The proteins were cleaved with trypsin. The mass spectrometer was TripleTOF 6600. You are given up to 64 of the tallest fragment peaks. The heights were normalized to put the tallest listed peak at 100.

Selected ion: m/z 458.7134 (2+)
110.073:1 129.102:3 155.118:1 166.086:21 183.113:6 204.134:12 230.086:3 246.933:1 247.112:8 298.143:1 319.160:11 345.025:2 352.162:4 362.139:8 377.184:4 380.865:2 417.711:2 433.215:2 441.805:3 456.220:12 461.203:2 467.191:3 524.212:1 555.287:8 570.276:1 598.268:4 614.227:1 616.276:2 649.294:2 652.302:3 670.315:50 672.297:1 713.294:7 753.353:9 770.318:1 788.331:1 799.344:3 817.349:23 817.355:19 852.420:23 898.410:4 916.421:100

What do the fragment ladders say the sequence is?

A neutral mass of 915.412 Da follows from the precursor at m/z 458.7134 with charge 2+.

y ladder, read from the C-terminal end, beginning with water plus a proton (19.018):
y2 204.134: +185.116 = a gap consistent with G + K
y3 319.160: +115.026 = D
y4 456.220: +137.060 = H
y5 555.287: +99.067 = V
y6 670.315: +115.028 = D
y7 817.349: +147.034 = M(+15.99)
Delta mass, final y ion to intact peptide (MH+): 99.07 = V

From the N-terminus, the b series, with one proton (1.007) as its origin:
b2 247.112: +246.105 = a gap consistent with M(+15.99) + V
b3 362.139: +115.027 = D
b4 461.203: +99.064 = V
b5 598.268: +137.065 = H
b6 713.294: +115.026 = D
b7 770.318: +57.024 = G
From the last b ion to the whole peptide (MH+, less water): 128.09 = K

matched_peptide = VM[Oxidation]DVHDGK; calculated_mass = 915.412 Da.

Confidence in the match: 99%
Annotated peaks: imm H 110.073 | y1-H2O 129.102 | b2-CH4SO 183.113 | y2 204.134 | b2 247.112 | y3 319.160 | int. DVH 352.162 | b3 362.139 | a4 433.215 | y4 456.220 | b4 461.203 | int. DVHD 467.191 | y5 555.287 | b5 598.268 | b6-CH4SO 649.294 | y6-H2O 652.302 | y6 670.315 | b6 713.294 | y7-CH4SO 753.353 | b7 770.318 | y7-H2O 799.344 | y7 817.349 | parent 916.421